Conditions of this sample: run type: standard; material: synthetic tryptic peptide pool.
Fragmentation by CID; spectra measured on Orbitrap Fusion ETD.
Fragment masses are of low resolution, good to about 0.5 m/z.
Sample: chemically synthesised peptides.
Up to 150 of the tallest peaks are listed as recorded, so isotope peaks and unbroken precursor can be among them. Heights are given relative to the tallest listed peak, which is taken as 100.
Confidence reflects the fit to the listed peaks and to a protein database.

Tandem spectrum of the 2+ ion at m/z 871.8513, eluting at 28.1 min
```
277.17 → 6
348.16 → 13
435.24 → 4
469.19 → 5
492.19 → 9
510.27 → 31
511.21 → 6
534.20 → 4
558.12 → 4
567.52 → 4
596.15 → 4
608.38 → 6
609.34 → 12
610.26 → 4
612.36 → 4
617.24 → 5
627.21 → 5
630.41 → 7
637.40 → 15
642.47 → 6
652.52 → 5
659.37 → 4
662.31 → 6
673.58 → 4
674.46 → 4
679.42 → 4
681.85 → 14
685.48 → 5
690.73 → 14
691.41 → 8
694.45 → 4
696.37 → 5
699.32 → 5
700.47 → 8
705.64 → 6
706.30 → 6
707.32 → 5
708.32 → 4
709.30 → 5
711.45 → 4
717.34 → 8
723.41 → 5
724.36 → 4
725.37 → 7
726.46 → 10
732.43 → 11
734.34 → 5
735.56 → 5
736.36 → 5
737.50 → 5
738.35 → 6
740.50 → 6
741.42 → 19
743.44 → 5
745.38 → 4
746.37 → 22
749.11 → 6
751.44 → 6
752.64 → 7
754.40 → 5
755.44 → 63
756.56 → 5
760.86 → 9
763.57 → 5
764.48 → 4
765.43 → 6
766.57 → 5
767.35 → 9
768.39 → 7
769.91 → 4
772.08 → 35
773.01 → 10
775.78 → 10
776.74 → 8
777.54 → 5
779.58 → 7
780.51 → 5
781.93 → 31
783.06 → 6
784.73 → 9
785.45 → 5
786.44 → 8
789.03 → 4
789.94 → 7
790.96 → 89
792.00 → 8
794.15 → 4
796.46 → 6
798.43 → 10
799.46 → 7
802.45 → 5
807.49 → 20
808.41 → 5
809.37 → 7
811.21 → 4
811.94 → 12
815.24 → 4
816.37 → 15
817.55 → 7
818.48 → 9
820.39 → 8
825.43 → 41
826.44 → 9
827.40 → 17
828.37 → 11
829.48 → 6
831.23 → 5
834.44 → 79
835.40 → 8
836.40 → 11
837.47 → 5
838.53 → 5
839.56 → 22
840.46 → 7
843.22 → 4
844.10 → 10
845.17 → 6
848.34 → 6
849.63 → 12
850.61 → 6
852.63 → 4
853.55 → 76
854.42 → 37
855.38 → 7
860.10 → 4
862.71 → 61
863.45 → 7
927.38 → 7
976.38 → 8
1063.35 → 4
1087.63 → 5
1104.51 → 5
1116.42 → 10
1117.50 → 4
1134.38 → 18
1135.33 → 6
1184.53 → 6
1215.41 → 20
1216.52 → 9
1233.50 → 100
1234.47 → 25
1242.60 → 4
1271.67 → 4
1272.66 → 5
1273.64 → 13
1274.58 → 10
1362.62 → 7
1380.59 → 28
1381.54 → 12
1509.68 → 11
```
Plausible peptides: {"EAYHEGEC[+57.0215]SAVFEASG": "99%"}
Formula: C73H103N19O29S | Calculated monoisotopic mass: 1741.6890 Da | Precursor mass error: -0.5 ppm | Cleavages seen: 13 of 15 | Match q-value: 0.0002 | Precursor neutral mass: 1741.688 Da | Specificity: one end was not made by the enzyme | Order not fixed by the main ion series: Y3-H4, G6-E7
Ion assignments: y5 at 510.27, y6 at 609.34, y8 at 767.35, y9 at 927.38, y12 at 1242.60, y14^2 at 772.08, y15^2 at 807.49, b5 at 630.41, b7 at 816.37, b8 at 976.38, b9 at 1063.35, b10 at 1134.38, b11 at 1233.50, b12 at 1380.59, b13 at 1509.68, b13^2 at 755.44, b14^2 at 790.96, b15^2 at 834.44, y5-H2O at 492.19, y7-H2O at 662.31, b5-H2O at 612.36, b10-H2O at 1116.42, b11-H2O at 1215.41, b12-H2O at 1362.62, a6 at 659.37, b7-H2O or y15-H2O^2 at 798.43, precursor-H2O^2 at 862.71, y5 13C at 511.21, y6 13C at 610.26, b7 13C at 817.55, b10-H2O 13C at 1117.50, b10 13C at 1135.33, b11-H2O 13C at 1216.52, b11 13C at 1234.47, b12 13C at 1381.54